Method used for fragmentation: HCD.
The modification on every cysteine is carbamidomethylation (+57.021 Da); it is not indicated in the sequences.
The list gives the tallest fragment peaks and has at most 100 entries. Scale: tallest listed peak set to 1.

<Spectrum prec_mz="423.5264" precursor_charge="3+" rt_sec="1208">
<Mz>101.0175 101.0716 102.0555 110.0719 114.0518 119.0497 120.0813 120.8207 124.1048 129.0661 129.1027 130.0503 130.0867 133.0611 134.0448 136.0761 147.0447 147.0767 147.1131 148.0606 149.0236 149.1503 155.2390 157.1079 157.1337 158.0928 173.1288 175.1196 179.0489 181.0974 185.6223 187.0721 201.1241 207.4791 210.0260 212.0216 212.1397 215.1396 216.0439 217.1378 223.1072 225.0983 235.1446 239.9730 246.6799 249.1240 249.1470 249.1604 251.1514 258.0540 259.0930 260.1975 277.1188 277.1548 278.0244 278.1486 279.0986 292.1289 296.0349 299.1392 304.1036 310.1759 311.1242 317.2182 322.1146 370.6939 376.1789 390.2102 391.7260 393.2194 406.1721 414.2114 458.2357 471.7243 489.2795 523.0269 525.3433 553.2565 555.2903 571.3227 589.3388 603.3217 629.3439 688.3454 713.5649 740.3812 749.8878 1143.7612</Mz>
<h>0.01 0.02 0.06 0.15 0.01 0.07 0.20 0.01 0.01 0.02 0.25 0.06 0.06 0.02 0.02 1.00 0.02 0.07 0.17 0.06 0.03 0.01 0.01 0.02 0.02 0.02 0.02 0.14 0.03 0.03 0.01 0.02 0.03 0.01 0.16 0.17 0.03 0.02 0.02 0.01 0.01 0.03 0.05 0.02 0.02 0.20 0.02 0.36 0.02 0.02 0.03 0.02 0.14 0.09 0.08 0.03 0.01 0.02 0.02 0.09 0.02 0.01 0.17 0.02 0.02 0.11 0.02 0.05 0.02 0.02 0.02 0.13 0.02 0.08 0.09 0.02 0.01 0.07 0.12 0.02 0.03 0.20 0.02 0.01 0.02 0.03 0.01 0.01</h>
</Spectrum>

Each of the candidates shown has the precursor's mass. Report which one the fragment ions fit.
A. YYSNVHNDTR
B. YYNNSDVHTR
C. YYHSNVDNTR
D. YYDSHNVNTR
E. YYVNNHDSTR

Answer: D
Per candidate, the matched b and y ions number 3 for A, 3 for B, 4 for C, 9 for D and 3 for E.

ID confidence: 0.99
Fragment ions: 136.0761: immonium Y, 603.3217: y5, 110.0719: immonium H, 175.1196: y1, 414.2114: y7^2, 370.6939: y6^2, 489.2795: y4, 299.1392: a2, 471.7243: y8^2, 553.2565: y9^2, 390.2102: y3, 740.3812: y6, 158.0928: y1-NH3, 157.1079: y1-H2O